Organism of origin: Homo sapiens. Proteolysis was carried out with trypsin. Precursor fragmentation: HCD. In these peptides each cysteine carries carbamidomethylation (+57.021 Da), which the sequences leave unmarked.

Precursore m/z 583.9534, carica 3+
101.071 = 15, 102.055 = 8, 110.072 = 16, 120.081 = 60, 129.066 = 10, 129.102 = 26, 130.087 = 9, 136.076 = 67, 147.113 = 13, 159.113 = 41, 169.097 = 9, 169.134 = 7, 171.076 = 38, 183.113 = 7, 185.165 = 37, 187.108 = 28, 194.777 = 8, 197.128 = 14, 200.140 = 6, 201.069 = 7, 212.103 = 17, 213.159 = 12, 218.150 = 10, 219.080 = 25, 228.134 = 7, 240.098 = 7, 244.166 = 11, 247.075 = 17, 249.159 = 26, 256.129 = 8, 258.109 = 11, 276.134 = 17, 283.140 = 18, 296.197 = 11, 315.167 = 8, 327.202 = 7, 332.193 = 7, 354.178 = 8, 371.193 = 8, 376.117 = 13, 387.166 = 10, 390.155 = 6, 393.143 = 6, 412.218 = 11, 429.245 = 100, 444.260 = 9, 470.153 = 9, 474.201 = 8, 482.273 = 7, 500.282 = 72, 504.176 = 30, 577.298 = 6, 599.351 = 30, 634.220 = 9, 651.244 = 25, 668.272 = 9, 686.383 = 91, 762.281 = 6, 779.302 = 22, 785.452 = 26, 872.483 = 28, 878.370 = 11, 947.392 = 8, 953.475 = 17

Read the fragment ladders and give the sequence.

Precursor (3+) at m/z 583.9534: neutral mass 1748.838 Da.

With water plus a proton (19.018) as the starting point, the y ladder from the C-terminus reads:
y1 147.113: +128.095 = K
y2 218.150: +71.037 = A
y3 332.193: +114.043 = N
y4 429.245: +97.052 = P
y5 500.282: +71.037 = A
y6 599.351: +99.069 = V
y7 686.383: +87.032 = S
y8 785.452: +99.069 = V
y9 872.483: +87.031 = S
From: last y ion; to: whole peptide (MH+); difference: 877.36 = a gap that this step does not resolve

Series: b; read from: N-terminus; start: a proton (1.007):
b2 247.075: +246.068 = a gap consistent with D + M
b3 376.117: +129.042 = E
b4 504.176: +128.059 = Q
b5 651.244: +147.068 = F
b6 779.302: +128.058 = Q
b7 878.370: +99.068 = V

Reading, N- to C-terminus: [246.068 Da]EQFQVSVSVAPNAK (unresolved stretches are given as masses).

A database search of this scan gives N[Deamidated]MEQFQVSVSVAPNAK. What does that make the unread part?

N[Deamidated]M accounts for the 246.068 gap (calc. 246.067).
The whole peptide comes to 1748.840 Da, against 1748.838 measured.

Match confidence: 99%
Identified fragments: 101.071 imm(Q) | 102.055 imm(E) | 120.081 imm(F) | 129.102 y1-H2O | 130.087 y1-NH3 | 147.113 y1 | 159.113 int. VS-CO | 169.097 int. AP | 187.108 int. VS | 200.140 y2-H2O | 212.103 int. PN | 218.150 y2 | 219.080 a2 | 228.134 int. QV | 240.098 int. EQ-H2O | 247.075 b2 | 258.109 int. EQ | 276.134 int. QF | 283.140 int. APN | 315.167 y3-NH3 | 332.193 y3 | 354.178 int. APNA | 376.117 b3 | 412.218 y4-NH3 | 429.245 y4 | 500.282 y5 | 504.176 b4 | 599.351 y6 | 634.220 b5-NH3 | 651.244 b5 | 686.383 y7 | 762.281 b6-NH3 | 779.302 b6 | 785.452 y8 | 872.483 y9 | 878.370 b7 | 947.392 b8-H2O